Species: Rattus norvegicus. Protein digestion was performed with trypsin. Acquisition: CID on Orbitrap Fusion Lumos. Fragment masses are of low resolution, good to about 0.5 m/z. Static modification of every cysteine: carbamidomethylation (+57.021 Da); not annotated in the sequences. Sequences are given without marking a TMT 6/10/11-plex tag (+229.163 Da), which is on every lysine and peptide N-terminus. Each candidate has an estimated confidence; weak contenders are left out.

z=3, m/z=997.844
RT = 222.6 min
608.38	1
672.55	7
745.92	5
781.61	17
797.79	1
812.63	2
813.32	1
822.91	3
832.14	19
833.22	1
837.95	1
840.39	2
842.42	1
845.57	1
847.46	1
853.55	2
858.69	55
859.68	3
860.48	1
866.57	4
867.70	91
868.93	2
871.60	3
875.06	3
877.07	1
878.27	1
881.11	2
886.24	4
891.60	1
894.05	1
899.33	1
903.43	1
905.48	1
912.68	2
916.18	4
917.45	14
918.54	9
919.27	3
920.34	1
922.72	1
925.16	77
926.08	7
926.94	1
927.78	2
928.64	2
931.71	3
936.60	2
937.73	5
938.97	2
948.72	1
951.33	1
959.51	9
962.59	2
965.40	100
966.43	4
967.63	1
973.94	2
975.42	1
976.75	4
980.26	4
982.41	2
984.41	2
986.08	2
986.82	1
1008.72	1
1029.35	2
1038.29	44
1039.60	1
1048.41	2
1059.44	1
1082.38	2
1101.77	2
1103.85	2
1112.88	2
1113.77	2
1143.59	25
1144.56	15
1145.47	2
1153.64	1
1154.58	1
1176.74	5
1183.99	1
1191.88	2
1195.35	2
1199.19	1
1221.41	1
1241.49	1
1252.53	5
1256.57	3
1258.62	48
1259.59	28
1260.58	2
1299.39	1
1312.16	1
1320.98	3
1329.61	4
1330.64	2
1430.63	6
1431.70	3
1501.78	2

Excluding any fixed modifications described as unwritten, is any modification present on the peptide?
No, nothing to report.

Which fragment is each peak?
b12++ 867.70, b13++ 925.16, b12-H2O++ 858.69, y11 1258.62, b15++ 1038.29, y11 isotope 1259.59, y10 1143.59, b11++ 832.14, b10++ 781.61, y8 917.45, y8 isotope 918.54, b8++ 672.55, y13 1430.63, b9++ 745.92, y12 1329.61, y13 isotope 1431.70, b11-H2O++ 822.91, y12 isotope 1330.64

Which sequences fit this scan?
* KEIEDAAQFATADPEPPLEELGY	secure

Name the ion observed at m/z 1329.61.
Peak m/z 1329.61 -> y12: the last 12 residues (ADPEPPLEELGY), charge 1+.

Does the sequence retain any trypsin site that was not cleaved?
Missed after K1; count 1.

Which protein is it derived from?
Pyruvate dehydrogenase E1 component subunit alpha, somatic form, mitochondrial (Pdha1, P26284), residues 344 to 366; number of other genes with the same peptide: 1.